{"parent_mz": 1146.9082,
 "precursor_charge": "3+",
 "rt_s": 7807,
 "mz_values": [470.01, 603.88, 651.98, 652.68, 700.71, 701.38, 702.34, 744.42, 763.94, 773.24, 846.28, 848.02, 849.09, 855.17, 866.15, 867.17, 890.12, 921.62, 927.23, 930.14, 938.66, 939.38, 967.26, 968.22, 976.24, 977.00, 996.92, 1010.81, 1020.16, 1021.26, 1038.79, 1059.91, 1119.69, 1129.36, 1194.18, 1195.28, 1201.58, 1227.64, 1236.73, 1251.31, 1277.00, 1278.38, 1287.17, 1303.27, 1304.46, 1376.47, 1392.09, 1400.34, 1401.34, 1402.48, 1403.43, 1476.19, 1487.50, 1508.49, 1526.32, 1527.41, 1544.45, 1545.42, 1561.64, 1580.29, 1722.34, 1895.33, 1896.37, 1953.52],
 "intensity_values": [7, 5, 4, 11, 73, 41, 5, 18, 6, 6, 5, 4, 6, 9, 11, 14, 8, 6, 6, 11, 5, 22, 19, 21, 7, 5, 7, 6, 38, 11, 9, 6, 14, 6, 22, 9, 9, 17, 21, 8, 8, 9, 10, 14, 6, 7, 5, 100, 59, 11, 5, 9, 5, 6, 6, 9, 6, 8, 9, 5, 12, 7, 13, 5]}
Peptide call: (tmt)-SPGAFDM(ox)SGVGGSLAESVGSPPPAATPTPTPPTR (90%)
Modifications: a TMT 6/10/11-plex tag on the N-terminus and oxidation on M7 | Share of listed intensity explained: 60% | Backbone bonds with an ion: 12 of 33 | Organism: Mus musculus
Ion assignments:
470.01	y4
651.98	y13^2
700.71	y14^2
744.42	y15^2
848.02	y8-H2O
849.09	y8-NH3
866.15	y8
930.14	y19^2
938.66	b18-H2O^2
967.26	y9
976.24	b19^2
1010.81	b20-H2O^2
1020.16	b20^2 or b8-H2O
1194.18	b10
1195.28	b10 13C
1236.73	b25^2
1251.31	b11
1278.38	b26-H2O^2 or b26-NH3^2
1287.17	b26^2
1303.27	y13
1304.46	y13 13C
1400.34	y14
1401.34	y14 13C
1476.19	b30-H2O^2 or y31-NH3^2
1487.50	y15
1508.49	b14
1527.41	y16-NH3
1544.45	y16
1561.64	y33^2

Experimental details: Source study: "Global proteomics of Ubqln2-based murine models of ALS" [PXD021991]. The study's record names Homo sapiens and Mus musculus. Sample details: material: hippocampus; tmt channels: Ubqln2 knockout and wild type littermates mixed; method: TMT10-plex SPS-MS3, Orbitrap Fusion; fraction: 7. The protease used was trypsin. Peptide fragmentation: CID. Low-resolution MS/MS; allow 0.5 m/z on fragment masses.